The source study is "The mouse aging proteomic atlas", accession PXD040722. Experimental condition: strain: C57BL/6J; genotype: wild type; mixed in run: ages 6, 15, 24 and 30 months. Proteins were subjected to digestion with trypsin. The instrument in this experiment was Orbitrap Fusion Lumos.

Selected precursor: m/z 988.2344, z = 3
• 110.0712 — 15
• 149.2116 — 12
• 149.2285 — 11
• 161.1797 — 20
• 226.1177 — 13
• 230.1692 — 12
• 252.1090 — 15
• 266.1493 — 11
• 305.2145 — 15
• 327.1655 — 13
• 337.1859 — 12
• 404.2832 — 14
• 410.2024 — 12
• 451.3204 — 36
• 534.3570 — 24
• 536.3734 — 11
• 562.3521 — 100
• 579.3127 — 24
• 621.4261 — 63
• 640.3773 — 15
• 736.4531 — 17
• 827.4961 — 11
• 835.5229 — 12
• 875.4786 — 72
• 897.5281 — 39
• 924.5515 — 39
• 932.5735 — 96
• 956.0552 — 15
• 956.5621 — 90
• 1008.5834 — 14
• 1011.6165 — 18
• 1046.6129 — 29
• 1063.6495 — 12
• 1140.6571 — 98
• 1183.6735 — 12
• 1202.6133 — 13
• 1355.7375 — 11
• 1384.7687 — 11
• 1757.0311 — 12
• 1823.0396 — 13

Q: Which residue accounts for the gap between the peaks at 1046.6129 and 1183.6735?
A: The match is histidine (H): gap 137.0606, residue mass 137.0589.

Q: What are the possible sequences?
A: {"[TMTpro]-GSLPPAALEPQTTVIHNPVDGIK[TMTpro]": "99%"}

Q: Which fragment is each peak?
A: y1 451.3204 | y3 621.4261 | y4 736.4531 | y5 835.5229 | y6 932.5735 | y7 1046.6129 | y8 1183.6735 | y14 1823.0396 | b3 562.3521 | b6 827.4961 | b8 1011.6165 | b9 1140.6571 | a3 534.3570 | int PQ 226.1177 | int HN 252.1090 | int PPA 266.1493 | int PQT 327.1655 | int PPAA 337.1859 | int PPAALE 579.3127 | imm. H 110.0712 | cleaved tag 305.2145

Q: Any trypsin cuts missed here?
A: Missed sites: 0.

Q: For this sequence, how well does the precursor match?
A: The computed m/z is 988.2334; the error is therefore +1.0 ppm.

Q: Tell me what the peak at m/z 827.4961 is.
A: The annotation at m/z 827.4961 is b6, which stands for the first 6 residues (GSLPPA), charge 1+.